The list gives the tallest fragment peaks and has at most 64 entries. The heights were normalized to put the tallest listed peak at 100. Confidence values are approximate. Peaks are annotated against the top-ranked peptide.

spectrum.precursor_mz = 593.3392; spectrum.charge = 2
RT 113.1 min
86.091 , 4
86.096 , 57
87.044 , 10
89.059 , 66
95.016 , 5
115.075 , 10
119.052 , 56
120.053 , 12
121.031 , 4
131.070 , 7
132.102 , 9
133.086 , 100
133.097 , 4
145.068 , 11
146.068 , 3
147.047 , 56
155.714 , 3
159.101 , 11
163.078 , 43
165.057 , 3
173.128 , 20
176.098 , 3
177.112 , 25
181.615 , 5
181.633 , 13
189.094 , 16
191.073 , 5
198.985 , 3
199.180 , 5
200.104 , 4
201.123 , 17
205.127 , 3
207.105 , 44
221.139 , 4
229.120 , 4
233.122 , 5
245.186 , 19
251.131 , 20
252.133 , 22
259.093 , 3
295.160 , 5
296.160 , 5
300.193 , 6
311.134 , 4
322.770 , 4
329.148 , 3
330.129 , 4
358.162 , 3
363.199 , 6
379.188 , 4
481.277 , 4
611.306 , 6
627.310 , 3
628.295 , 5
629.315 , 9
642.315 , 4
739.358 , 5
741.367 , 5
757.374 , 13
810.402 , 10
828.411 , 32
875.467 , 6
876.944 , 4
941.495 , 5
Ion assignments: 86.096 is L/I immonium; 828.411 is b8; 173.128 is a2; 245.186 is y2; 201.123 is b2; 757.374 is b7; 810.402 is b8-H2O; 132.102 is y1; 629.315 is b6; 300.193 is b3; 611.306 is b6-H2O; 739.358 is b7-H2O; 941.495 is b9; 330.129 is EEA internal; 311.134 is EAQ-H2O internal; 358.162 is VEE internal; 329.148 is EAQ internal
Likeliest peptide: SLVEEAQALIL - 99%
Modifications: none
Error: -1.2 ppm
Matched intensity: 26%
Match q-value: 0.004
Specificity: one end was not made by the enzyme

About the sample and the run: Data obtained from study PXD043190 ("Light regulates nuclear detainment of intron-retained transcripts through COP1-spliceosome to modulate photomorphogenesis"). Origin (species): Arabidopsis thaliana. The enzyme used for digestion was trypsin. Spectra from Orbitrap Fusion, fragmentation method HCD.